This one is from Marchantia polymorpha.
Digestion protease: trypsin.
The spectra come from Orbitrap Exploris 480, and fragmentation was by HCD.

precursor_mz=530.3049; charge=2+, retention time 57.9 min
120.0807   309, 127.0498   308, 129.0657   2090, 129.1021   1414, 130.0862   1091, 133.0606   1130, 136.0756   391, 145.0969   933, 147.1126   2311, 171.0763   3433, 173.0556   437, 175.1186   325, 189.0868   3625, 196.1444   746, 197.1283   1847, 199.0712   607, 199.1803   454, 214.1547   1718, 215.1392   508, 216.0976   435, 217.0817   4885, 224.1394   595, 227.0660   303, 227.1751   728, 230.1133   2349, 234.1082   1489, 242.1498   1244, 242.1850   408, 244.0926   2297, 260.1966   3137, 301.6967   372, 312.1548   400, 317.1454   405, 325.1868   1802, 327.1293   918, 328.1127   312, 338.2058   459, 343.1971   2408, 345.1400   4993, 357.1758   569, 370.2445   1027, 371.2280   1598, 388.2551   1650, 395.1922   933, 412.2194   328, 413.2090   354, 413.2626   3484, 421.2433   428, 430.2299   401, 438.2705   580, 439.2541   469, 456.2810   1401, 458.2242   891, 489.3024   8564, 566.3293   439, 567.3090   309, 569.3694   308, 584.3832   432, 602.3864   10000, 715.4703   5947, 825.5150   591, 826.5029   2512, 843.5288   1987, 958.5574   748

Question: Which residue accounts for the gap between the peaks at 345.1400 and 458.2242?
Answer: The difference is 113.0842, which corresponds to leucine or isoleucine (L/I), residue mass 113.0841.

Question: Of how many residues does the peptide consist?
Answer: 9 residues in total.

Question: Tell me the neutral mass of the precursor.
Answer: Taking the proton mass 1.00728 off the m/z and then multiplying by 2 gives 1058.595 Da.

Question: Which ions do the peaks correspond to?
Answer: y1-H2O = 129.10 | y1-NH3 = 130.09 | y1 = 147.11 | a2 = 189.09 | int(IT-H2O) = 197.13 | b2-H2O = 199.07 | int(II-CO) = 199.18 | int(QI-CO) = 214.15 | int(IT) = 215.14 | int(N(deam)Q-CO) = 216.10 | b2 = 217.08 | int(II) = 227.18 | int(TQ) = 230.11 | int(QI) = 242.15 | y2-H2O = 242.19 | int(N(deam)Q) = 244.09 | y2 = 260.20 | y5++ = 301.70 | a3 = 317.15 | int(ITQ-H2O) = 325.19 | b3-H2O = 327.13 | b3-NH3 = 328.11 | int(ITQ) = 343.20 | b3 = 345.14 | int(N(deam)QI) = 357.18 | y3-H2O = 370.24 | y3-NH3 = 371.23 | y3 = 388.26 | y7-H2O++ = 413.26 | a4 = 430.23 | int(QIIT) = 456.28 | b4 = 458.22 | y4 = 489.30 | y5 = 602.39 | y6 = 715.47 | y7-H2O = 825.52 | y7-NH3 = 826.50 | y7 = 843.53 | y8 = 958.56

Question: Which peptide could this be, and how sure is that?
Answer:
1. TN(deam)QIITQLK: 0.99

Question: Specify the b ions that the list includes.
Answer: b2, b3 and b4.